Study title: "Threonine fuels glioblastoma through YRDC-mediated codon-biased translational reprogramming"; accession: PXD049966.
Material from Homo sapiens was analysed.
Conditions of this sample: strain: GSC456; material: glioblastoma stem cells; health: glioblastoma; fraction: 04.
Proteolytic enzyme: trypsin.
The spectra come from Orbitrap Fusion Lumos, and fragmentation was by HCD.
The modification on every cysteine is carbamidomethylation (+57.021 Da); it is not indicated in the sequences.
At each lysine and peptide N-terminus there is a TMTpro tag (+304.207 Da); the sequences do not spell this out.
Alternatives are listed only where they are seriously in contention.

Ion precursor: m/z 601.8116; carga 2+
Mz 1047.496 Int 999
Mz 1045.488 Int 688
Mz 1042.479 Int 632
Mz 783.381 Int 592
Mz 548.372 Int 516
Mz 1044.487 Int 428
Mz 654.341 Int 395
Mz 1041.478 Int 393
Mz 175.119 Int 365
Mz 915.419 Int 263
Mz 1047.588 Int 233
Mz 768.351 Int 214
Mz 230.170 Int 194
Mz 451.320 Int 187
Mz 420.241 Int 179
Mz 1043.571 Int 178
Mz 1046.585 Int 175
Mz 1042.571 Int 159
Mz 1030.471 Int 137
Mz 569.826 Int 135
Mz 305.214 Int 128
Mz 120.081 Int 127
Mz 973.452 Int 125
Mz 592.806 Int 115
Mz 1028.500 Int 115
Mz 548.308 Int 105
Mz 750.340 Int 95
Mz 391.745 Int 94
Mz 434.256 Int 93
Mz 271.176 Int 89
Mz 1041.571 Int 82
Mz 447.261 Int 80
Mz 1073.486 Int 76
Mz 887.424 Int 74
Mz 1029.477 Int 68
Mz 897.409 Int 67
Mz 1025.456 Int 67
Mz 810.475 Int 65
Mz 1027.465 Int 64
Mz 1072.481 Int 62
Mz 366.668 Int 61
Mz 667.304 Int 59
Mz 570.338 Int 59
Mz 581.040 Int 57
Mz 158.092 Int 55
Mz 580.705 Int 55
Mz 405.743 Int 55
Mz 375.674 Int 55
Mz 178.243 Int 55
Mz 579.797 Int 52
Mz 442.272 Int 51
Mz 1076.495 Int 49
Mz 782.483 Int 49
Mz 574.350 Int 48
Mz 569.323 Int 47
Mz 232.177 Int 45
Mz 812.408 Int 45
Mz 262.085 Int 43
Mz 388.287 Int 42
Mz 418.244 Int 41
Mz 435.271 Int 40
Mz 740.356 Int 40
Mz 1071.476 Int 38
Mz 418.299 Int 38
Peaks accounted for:
- 175.119: y(1)
- 435.271: y(3)
- 783.381: y(6)
- 420.241: b(1)
- 667.304: b(3)
- 768.351: b(4)
- 915.419: b(5)
- 1028.500: b(6)
- 158.092: y(1)-NH3
- 271.176: y(2)-NH3
- 418.244: y(3)-NH3
- 750.340: b(4)-H2O
- 897.409: b(5)-H2O
- 740.356: a(4)
- 887.424: a(5)
- 592.806: p-H2O++
- 120.081: F immonium
- 305.214: tag ion
Suggested sequence: DCSTFLR [very strong]
PTMs: only the fixed ones; Theoretical neutral mass: 1201.6086 Da; Mass error: +0.0 ppm; Share of listed intensity explained: 26%; Cleavages seen: 5 of 6; From protein: DNA-directed RNA polymerase II subunit RPB2 (POLR2B, P30876); Location: 891-897; Protein's organism: Homo sapiens; Residues the ladder does not order: C2-S3